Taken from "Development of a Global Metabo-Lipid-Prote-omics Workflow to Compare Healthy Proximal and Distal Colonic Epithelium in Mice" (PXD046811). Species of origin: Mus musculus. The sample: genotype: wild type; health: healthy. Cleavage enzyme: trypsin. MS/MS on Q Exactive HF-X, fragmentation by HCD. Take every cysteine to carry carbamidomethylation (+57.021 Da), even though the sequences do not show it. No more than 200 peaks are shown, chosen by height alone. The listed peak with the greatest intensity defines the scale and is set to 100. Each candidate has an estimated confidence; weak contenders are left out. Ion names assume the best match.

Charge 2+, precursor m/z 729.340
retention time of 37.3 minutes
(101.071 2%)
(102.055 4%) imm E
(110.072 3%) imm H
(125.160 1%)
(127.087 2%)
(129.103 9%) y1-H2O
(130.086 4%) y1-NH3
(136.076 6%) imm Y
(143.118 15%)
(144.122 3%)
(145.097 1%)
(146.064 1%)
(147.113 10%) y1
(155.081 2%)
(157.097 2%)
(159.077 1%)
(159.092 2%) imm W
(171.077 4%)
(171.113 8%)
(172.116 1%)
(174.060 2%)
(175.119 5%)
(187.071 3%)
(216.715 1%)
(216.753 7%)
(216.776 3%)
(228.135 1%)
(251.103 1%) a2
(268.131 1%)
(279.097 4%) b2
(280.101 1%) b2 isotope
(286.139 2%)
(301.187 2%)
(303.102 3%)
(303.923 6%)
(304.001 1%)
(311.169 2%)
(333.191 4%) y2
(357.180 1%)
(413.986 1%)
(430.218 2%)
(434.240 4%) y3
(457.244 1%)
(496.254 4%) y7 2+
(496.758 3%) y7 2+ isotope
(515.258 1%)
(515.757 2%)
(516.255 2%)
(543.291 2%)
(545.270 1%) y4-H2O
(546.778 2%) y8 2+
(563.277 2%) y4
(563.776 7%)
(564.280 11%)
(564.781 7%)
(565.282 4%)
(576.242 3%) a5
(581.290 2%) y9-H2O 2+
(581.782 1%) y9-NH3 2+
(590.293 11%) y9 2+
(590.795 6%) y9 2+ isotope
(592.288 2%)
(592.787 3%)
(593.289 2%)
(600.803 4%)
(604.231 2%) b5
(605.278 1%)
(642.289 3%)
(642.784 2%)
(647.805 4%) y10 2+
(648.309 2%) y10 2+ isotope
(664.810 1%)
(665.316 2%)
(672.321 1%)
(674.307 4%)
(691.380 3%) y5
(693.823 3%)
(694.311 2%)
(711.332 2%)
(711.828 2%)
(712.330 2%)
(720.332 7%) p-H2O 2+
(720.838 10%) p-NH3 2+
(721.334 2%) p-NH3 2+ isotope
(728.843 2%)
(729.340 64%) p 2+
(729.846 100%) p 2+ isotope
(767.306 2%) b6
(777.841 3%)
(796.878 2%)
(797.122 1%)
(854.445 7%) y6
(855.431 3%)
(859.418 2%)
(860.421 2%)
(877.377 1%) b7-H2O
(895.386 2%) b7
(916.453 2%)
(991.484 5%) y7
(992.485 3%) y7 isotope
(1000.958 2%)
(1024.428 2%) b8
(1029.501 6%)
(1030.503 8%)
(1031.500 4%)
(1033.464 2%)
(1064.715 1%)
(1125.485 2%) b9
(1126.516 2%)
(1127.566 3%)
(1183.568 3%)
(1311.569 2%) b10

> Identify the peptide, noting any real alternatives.
YDSTHYKETWK [high]